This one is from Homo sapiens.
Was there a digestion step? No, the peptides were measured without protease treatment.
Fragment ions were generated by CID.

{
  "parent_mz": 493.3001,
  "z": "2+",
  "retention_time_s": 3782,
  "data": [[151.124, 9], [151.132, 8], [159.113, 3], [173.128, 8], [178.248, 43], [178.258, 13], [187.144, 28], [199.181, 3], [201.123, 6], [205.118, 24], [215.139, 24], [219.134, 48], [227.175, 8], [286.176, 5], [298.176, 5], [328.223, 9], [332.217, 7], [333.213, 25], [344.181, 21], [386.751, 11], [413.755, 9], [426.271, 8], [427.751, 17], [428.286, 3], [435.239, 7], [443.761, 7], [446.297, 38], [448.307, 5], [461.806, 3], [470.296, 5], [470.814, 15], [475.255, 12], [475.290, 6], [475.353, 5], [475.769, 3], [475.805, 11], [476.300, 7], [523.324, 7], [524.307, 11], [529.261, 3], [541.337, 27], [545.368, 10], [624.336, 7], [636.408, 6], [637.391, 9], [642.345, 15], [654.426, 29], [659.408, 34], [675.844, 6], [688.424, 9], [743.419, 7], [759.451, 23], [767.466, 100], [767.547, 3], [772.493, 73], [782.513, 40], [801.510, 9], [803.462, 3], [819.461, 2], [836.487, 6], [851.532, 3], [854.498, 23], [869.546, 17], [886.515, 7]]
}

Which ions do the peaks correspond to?
219.134 y2, 332.217 y3, 688.424 y6, 801.510 y7, 298.176 b3, 426.271 b4, 767.466 b7, 854.498 b8, 427.751 b8 2+, 201.123 y2-H2O, 836.487 b8-H2O, 470.296 int(IKDI)

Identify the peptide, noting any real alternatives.
SPIKDIISL
How sure: near certain, 99%
Likely co-fragmented peptide: TLLNVIKSV (2+), giving 205.118 y2, 215.139 b2, 328.223 b3, 333.213 y3, 446.297 y4, 541.337 b5, 545.368 y5, 659.408 y6, 772.493 y7, 782.513 b7, 869.546 b8